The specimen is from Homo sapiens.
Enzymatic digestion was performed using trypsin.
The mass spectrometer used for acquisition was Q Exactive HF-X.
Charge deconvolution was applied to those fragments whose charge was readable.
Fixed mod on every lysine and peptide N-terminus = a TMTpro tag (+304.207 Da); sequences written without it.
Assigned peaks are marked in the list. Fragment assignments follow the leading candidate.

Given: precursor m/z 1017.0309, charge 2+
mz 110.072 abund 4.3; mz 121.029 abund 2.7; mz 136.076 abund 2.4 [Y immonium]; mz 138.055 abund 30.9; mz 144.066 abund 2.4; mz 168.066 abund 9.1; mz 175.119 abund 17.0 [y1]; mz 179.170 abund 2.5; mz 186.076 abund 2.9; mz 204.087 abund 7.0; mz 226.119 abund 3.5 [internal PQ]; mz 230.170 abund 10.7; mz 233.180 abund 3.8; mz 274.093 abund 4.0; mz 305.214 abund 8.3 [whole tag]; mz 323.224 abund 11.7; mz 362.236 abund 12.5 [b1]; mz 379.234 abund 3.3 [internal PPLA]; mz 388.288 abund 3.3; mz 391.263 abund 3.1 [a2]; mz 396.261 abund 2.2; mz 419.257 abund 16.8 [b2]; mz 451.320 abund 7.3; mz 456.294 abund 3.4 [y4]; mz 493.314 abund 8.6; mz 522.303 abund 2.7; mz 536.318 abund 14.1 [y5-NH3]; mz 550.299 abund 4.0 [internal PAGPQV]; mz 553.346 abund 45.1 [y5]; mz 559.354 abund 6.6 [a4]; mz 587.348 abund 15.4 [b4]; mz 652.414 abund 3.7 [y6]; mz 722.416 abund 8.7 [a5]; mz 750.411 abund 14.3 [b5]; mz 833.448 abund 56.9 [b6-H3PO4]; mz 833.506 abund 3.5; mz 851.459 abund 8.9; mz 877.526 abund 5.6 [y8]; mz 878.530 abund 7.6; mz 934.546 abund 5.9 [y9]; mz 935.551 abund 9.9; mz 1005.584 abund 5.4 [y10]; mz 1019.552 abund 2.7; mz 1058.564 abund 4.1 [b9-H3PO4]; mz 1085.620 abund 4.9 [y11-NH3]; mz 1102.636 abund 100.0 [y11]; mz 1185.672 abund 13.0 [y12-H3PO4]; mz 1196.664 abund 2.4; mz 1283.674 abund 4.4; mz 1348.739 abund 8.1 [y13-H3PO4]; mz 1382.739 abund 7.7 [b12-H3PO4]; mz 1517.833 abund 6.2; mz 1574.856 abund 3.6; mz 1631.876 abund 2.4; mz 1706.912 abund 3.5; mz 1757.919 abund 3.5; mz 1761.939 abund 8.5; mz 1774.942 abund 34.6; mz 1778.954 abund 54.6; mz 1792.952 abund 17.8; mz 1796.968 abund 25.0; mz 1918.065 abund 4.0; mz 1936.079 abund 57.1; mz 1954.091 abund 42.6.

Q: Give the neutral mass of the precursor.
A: It comes to 2032.047 Da, via (m/z − 1.00728) × 2.

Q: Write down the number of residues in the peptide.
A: Its length is 17 residues.

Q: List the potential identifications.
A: {"GGPAYT(+79.97)PAGPQVPPLAR": "99%"}

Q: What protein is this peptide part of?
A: LIM domain-binding protein 3 (LDB3, O75112), residues 517 to 533.

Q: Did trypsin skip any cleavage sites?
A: The peptide contains none.

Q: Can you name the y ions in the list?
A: y1, y4, y5, y6, y8, y9, y10 and y11.